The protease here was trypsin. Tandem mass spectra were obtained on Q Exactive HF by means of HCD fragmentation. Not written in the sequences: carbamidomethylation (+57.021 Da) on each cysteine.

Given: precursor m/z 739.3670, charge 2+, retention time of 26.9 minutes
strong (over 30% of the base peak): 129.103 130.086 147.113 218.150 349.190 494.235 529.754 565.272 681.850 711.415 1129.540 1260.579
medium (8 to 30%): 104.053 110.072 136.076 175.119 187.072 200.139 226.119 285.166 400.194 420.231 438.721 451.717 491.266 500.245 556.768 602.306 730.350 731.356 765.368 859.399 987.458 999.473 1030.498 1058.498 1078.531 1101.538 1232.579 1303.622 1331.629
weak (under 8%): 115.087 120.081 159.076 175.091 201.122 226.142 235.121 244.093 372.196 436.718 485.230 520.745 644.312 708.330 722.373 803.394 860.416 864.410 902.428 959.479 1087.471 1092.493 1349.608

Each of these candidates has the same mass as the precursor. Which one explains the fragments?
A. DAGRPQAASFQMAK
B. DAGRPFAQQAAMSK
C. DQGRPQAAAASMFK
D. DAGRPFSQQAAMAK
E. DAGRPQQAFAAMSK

Answer D: DAGRPFSQQAAMAK. Matched fragment ions of the b and y series: 12 for A, 8 for B, 4 for C, 21 for D and 7 for E.

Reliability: very strong, 99%
Labelled peaks: 104.053 imm M | 120.081 imm F | 129.103 y1-H2O | 130.086 y1-NH3 | 147.113 y1 | 159.076 a2 | 187.072 b2 | 200.139 y2-H2O | 201.122 y2-NH3 | 218.150 y2 | 244.093 b3 | 285.166 internal AGR | 349.190 y3 | 400.194 b4 | 420.231 y4 | 485.230 b9-H2O^2 | 491.266 y5 | 494.235 b9^2 | 520.745 b10-H2O^2 | 529.754 b10^2 | 565.272 b11^2 | 644.312 b6 | 681.850 y13^2 | 730.350 precursor-H2O^2 | 731.356 b7 | 859.399 b8 | 987.458 b9 | 1058.498 b10 | 1078.531 y10 | 1101.538 a11 | 1129.540 b11 | 1232.579 a12 | 1260.579 b12 | 1303.622 a13 | 1331.629 b13